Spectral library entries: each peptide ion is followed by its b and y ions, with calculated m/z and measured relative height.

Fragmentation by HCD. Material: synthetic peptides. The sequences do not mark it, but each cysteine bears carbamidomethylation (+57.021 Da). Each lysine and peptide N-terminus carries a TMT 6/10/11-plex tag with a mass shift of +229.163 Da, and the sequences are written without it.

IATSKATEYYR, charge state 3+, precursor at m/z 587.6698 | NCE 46
175.119:100 [y1];
338.182:13 [y2];
343.254:44 [b1];
414.291:32 [b2];
480.318:29 [b5^2+];
501.246:36 [y3];
515.339:15 [b3];
515.837:21 [b6^2+];
566.361:16 [b7^2+];
602.371:11 [b4];
623.835:2 [y8^2+];
630.288:8 [y4];
630.882:19 [b8^2+];
674.359:4 [y9^2+];
709.878:5 [y10^2+];
712.414:2 [b9^2+];
731.336:9 [y5];
793.945:3 [b10^2+];
802.373:11 [y6];
1418.748:3 [y10]

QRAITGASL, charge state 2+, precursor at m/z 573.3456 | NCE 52
132.102:100 [y1];
219.134:67 [y2];
349.729:9 [b4^2+];
358.229:77 [b1];
400.253:14 [b5^2+];
428.764:21 [b6^2+];
464.282:2 [b7^2+];
514.330:24 [b2];
585.367:9 [b3];
698.451:3 [b4];
788.462:3 [y8];
799.499:3 [b5];
856.520:9 [b6]

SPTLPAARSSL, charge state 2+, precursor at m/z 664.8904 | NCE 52
132.102:15 [y1];
219.134:14 [y2];
306.166:4 [y3];
317.202:100 [b1];
414.255:5 [b2];
462.267:7 [y4];
515.303:63 [b3];
533.304:4 [y5];
604.341:3 [y6];
628.387:40 [b4];
701.394:14 [y7];
725.440:2 [b5];
796.477:4 [b6];
814.478:3 [y8];
867.514:1 [b7];
915.526:2 [y9];
1012.579:3 [y10]

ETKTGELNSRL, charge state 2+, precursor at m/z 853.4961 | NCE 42
288.203:15 [y2];
359.213:90 [b1];
375.235:29 [y3];
460.260:30 [b2];
488.297:15 [b5^2+];
489.278:66 [y4];
552.819:85 [b6^2+];
602.362:78 [y5];
609.361:31 [b7^2+];
623.869:12 [y9^2+];
666.382:54 [b8^2+];
674.393:33 [y10^2+];
709.898:25 [b9^2+];
731.405:8 [y6];
787.949:43 [b10^2+];
788.426:100 [y7];
817.518:24 [b3];
889.474:28 [y8];
918.566:7 [b4];
975.588:8 [b5];
1104.630:34 [b6];
1246.732:8 [y9];
1331.757:15 [b8];
1347.779:25 [y10];
1418.789:23 [b9]

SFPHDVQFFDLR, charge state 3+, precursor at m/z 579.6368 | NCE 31
175.119:6 [y1];
288.203:65 [y2];
317.202:1 [b1];
349.695:24 [b4^2+];
407.208:100 [b5^2+];
456.742:25 [b6^2+];
464.271:35 [b2];
520.772:29 [b7^2+];
550.298:6 [y4];
561.323:6 [b3];
594.306:9 [b8^2+];
697.367:21 [y5];
698.382:9 [b4];
725.354:19 [b10^2+];
813.409:6 [b5];
825.425:23 [y6];
912.478:5 [b6];
924.494:17 [y7];
1039.521:17 [y8];
1176.580:2 [y9]